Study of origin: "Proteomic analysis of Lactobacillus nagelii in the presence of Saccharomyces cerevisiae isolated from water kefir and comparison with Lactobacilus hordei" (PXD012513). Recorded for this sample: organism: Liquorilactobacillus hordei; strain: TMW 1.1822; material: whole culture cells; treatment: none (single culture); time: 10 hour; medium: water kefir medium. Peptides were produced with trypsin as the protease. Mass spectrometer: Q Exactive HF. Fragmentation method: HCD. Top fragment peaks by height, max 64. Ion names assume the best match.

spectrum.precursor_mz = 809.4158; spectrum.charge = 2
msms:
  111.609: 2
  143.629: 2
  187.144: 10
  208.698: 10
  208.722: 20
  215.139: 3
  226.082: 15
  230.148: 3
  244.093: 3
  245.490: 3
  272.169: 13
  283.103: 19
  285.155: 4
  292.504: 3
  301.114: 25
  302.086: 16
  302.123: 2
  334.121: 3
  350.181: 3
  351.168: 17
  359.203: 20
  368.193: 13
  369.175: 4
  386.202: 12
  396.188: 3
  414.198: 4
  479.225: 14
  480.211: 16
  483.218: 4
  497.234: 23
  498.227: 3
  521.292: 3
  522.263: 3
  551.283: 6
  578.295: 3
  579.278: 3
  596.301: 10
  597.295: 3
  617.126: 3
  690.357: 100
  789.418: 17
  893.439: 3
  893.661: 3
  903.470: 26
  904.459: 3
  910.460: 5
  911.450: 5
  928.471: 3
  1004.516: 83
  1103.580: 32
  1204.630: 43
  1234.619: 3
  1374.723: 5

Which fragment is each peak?
690.357 -> y6, 1004.516 -> y9, 1204.630 -> y11, 1103.580 -> y10, 903.470 -> y8, 301.114 -> b3, 497.234 -> b5-H2O, 359.203 -> y3, 283.103 -> b3-H2O, 789.418 -> y7, 226.082 -> b2-H2O, 272.169 -> y2, 386.202 -> a4, 596.301 -> b6-H2O, 187.144 -> int LT-CO, 1374.723 -> y13, 910.460 -> b9-H2O, 911.450 -> b9-NH3, 414.198 -> b4, 285.155 -> int NGL, 597.295 -> b6-NH3, 244.093 -> b2, 498.227 -> b5-NH3, 396.188 -> b4-H2O, 522.263 -> y4, 215.139 -> int LT, 928.471 -> b9

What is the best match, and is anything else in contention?
ENGLTVTNVPAYSPR 0.99

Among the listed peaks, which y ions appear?
y2, y3, y4, y6, y7, y8, y9, y10, y11 and y13.

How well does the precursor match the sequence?
m/z calculated: 809.4152. Resulting error: +0.7 ppm.

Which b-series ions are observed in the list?
b2, b3, b4 and b9.